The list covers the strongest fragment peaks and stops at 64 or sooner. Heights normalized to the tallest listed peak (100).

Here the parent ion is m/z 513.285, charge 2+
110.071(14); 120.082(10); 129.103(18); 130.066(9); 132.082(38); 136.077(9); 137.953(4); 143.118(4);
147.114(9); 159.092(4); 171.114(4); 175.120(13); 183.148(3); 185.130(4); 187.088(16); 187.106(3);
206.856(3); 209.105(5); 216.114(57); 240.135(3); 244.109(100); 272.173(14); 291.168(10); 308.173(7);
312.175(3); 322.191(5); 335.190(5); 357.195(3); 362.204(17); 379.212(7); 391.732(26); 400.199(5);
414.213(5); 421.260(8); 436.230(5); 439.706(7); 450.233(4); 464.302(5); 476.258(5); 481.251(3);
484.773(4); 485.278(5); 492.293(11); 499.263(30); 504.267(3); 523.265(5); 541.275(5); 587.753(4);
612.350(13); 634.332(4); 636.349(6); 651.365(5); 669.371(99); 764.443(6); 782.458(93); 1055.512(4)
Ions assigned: 147.114 y1, 291.168 y3, 362.204 y4, 499.263 y5, 612.350 y6, 669.371 y7, 335.190 y7(2+), 782.458 y8, 391.732 y8(2+), 484.773 y9(2+), 244.109 b2, 357.195 b3, 414.213 b4, 129.103 y1-18, 481.251 y5-18, 651.365 y7-18, 764.443 y8-18, 476.258 y9-17(2+), 216.114 a2, 143.118 int LG-28, 171.114 int LG, 209.105 int HA, 308.173 int GLH, 322.191 int LHA, 379.212 int GLHA, 421.260 int LGLH, 110.071 Imm-H, 159.092 Imm-W
Ranked matches:
1. GWLGLHAGSK | 99%
Formula: C47H72N14O12; Monoisotopic mass: 1024.5454 Da; Precursor neutral mass: 1024.555 Da; Residues the ladder does not order: G8-S9

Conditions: The sample was sourced from Desulfofundulus sp. TPOSR. Experimental condition: strain: TPOSR (DSM 110707); genome: GCF_011393055.1; material: cells; treatment: lactate (20 mM) as electron donor; time: mid-exponential phase. Proteins were digested with trypsin. Setup: Orbitrap Exploris 480, HCD.